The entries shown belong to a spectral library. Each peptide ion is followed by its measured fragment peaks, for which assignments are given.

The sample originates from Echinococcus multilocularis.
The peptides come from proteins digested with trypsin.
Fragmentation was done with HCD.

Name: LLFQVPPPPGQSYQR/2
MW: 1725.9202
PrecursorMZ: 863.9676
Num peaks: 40
120.081 14 imm F
125.169 4
126.055 5
129.102 5
136.076 5 imm Y
165.102 5
175.119 4 y1
195.112 4 internal-PP
199.181 9 a2
213.160 5
227.175 16 b2
228.134 4 internal-QV
233.165 6 internal-LF-CO
246.156 7
261.159 5 internal-LF
276.134 29 internal-FQ
326.244 3
341.218 3
374.243 5 b3
375.202 8 internal-FQV
389.219 11 internal-LFQ
391.271 5
466.732 12 y8^2
488.285 6 internal-LFQV
502.303 7 b4
509.252 4
515.259 10 y9^2
556.349 4
563.786 13 y10^2
574.294 4 internal-PPPPGQ
601.372 3 b5
835.406 6 y7
915.428 4 y8-NH3
932.459 13 y8
994.458 6
1029.510 11 y9
1065.495 9
1109.537 6 y10-NH3
1126.564 100 y10
1225.638 4 y11
Confidence in the match: very strong

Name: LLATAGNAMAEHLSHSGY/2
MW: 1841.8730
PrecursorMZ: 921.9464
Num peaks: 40
129.102 12
136.076 15 imm Y
145.097 11 internal-AT-CO
157.134 21 internal-LA-CO
173.092 20 internal-AT
175.118 16
185.128 31 internal-LA
199.180 100 a2
225.099 29 internal-SH
226.119 21
227.175 100 b2
243.108 11 internal-AGN
244.165 23
268.165 23 internal-LAT-H2O
286.175 11 internal-LAT
298.212 28 b3
302.642 27
339.202 14
381.252 17 b4-H2O
463.195 20 y4
550.228 29 y5
653.336 41
663.307 15 y6
724.374 17
782.343 11
800.367 40 y7
824.369 11
854.913 12
911.404 17 y8-H2O
912.945 32 prec-H2O^2
929.403 18 y8
1000.447 42 y9
1001.466 18
1043.516 14 b11
1131.485 33 y10
1202.523 22 y11
1316.570 16 y12
1373.589 37 y13
1444.618 22 y14
1545.664 13 y15
Confidence in the match: very strong

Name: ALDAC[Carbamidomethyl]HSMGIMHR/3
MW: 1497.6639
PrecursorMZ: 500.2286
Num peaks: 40
110.072 65 imm H
120.081 10
129.103 16
130.087 6
133.043 20 imm C(cam)
136.076 6
147.113 6
157.134 100 a2
158.093 6 y1-NH3
159.077 6
159.113 6
173.129 6
175.119 42 y1
185.128 16 b2
201.124 8 internal-LD-CO
216.374 13
225.099 10 internal-HS
229.119 4 internal-LD
270.104 4 internal-C[Carbamidomethyl]H-CO
274.187 5
295.152 5 y2-NH3
298.096 9 internal-C[Carbamidomethyl]H
300.156 5 b3
302.639 8
312.178 7 y2
347.103 5 internal-DAC[Carbamidomethyl]
443.217 14 y3
456.166 7 internal-AC[Carbamidomethyl]HS
475.726 4 y8-H2O^2
484.161 5 internal-DAC[Carbamidomethyl]H
484.731 9 y8^2
571.190 7
600.346 6
613.325 22 y5
657.775 8 y11^2
744.364 19 y6
781.366 5
814.381 4
831.397 48 y7
968.454 17 y8
Confidence in the match: very strong

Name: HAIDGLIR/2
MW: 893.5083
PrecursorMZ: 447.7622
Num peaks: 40
70.066 16
72.082 24
74.061 9
84.045 5
84.082 20
86.097 73 imm L/I
87.056 17
110.072 100 imm H
120.081 27
129.103 19
130.086 6
136.076 60
147.113 11
157.134 53
158.092 12 y1-NH3
173.128 11
175.119 30 y1
181.109 27 a2
209.104 38 b2
215.795 17
215.820 5
221.092 5
243.145 6
285.134 8
286.145 6
294.181 6
302.647 14
303.177 7
304.176 7 b3-H2O
413.179 5
416.157 14
417.219 17
431.240 7
458.308 23 y4
488.258 6
559.292 6
573.335 8 y5
686.424 17 y6
709.332 8
757.459 22 y7
Confidence in the match: very strong